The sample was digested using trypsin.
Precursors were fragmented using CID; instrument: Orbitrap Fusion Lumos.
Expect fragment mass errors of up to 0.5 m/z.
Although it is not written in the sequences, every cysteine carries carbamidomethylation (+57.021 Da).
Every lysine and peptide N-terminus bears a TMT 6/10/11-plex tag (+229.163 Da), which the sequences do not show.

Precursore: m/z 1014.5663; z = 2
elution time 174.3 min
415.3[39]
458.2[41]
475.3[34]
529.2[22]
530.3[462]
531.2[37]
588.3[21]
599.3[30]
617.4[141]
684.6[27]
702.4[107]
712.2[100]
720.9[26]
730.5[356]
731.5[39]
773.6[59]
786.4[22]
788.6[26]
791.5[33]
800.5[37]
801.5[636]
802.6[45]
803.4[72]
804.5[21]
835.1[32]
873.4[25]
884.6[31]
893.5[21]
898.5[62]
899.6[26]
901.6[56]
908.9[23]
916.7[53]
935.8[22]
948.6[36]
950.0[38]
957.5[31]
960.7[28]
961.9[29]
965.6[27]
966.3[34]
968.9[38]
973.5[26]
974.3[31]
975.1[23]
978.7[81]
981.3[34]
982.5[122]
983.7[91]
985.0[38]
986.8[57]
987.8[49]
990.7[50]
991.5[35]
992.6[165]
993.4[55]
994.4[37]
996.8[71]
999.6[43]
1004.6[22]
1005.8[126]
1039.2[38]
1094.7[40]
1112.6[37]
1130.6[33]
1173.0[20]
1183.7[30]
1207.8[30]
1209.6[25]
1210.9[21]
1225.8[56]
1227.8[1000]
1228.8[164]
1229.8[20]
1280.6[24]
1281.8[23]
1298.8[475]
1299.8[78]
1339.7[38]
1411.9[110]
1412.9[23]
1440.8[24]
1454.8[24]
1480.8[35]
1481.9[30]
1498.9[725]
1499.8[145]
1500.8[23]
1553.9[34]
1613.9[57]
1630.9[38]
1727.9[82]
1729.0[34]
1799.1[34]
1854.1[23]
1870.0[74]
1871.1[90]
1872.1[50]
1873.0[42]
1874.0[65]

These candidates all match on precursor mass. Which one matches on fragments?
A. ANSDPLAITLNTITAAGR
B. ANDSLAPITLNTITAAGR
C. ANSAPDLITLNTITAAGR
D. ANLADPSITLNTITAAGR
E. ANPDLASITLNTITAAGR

B (ANDSLAPITLNTITAAGR).

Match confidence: 0.99
Peaks accounted for: 415.3: b2, 475.3: y5, 530.3: b3, 531.2: b3 isotope, 588.3: y6, 599.3: b4-H2O, 617.4: b4, 702.4: a5, 730.5: b5, 731.5: b5 isotope, 773.6: a6, 786.4: y8-NH3, 801.5: b6, 802.6: b6 isotope, 803.4: y8, 804.5: y8 isotope, 916.7: y9, 999.6: y10-H2O, 1005.8: precursor-H2O²⁺, 1094.7: b9-H2O, 1130.6: y11, 1207.8: b10-H2O, 1225.8: b10, 1227.8: y12, 1228.8: y12 isotope, 1298.8: y13, 1299.8: y13 isotope, 1339.7: b11, 1411.9: y14, 1412.9: y14 isotope, 1440.8: b12, 1498.9: y15, 1499.8: y15 isotope, 1553.9: b13, 1613.9: y16, 1727.9: y17, 1729.0: y17 isotope, 1854.1: b17